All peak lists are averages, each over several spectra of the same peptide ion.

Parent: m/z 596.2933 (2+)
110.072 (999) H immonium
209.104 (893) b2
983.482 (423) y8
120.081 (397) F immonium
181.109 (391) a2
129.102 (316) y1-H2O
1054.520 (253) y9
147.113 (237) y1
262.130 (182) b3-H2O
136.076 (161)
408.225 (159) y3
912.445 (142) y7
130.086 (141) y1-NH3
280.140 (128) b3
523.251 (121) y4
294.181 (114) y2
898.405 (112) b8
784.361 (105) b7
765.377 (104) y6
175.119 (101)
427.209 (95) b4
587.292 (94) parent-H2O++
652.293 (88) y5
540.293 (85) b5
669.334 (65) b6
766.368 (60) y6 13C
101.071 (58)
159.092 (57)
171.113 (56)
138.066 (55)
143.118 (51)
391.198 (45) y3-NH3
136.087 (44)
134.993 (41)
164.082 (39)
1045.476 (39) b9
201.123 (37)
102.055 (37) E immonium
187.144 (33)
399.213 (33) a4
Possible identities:
#1 HAAFLEDNFK - 99%
Formula: C55H78N14O16; Explained intensity: 89%

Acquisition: The sample was obtained from Escherichia coli. MS2 fragmentation method: HCD.